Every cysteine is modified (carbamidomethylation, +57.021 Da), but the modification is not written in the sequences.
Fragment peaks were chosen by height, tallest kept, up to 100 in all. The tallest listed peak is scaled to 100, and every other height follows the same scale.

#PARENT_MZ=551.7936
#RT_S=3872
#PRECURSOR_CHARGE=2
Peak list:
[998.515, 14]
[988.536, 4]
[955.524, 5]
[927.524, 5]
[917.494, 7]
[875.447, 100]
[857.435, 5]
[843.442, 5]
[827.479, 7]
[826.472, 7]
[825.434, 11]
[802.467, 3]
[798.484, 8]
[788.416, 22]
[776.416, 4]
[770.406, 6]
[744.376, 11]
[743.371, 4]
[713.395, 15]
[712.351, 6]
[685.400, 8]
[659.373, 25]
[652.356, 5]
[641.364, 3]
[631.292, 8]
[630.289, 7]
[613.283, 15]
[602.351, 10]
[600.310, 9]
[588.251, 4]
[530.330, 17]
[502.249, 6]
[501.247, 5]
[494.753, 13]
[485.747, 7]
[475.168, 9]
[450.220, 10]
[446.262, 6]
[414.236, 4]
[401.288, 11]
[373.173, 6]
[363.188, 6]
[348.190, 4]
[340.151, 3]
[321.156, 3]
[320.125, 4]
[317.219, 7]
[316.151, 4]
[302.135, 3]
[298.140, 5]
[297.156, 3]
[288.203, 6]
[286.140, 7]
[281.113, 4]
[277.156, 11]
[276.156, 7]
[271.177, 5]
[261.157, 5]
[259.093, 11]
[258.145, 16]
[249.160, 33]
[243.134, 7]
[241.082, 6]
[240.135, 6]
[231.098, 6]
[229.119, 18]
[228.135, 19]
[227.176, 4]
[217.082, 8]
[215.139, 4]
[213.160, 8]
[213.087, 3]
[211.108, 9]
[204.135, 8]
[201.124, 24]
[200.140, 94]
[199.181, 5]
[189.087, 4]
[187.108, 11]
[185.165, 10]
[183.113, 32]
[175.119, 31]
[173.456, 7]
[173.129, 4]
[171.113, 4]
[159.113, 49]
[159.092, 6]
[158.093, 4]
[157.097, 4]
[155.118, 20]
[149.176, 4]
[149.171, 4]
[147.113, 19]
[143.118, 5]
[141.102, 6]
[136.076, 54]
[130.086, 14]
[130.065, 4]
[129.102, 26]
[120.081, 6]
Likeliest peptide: NLSEEELIR
How sure: 0.99
Alternatives: none
Calculated mass: 1101.5666 Da | Precursor mass error: +5.5 ppm
Matched peaks:
- 158.093: y1-NH3
- 175.119: y1
- 200.140: a2
- 211.108: b2-NH3
- 228.135: b2
- 271.177: y2-NH3
- 288.203: y2
- 297.156: b3-H2O
- 298.140: b3-NH3
- 401.288: y3
- 475.168: internal SEEE
- 530.330: y4
- 641.364: y5-H2O
- 659.373: y5
- 770.406: y6-H2O
- 788.416: y6
- 857.435: y7-H2O
- 875.447: y7
- 988.536: y8

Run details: The sample analysed here came from Fusobacterium nucleatum subsp. nucleatum ATCC 23726. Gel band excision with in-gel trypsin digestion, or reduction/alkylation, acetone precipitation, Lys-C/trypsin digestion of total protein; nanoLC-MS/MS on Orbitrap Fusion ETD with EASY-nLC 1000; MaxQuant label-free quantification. The sample: strain: ATCC 23726; material: cells; genome: NZ_CP028109.1. The digest was prepared with trypsin. For these measurements the instrument was Orbitrap Fusion and fragmentation was done by HCD.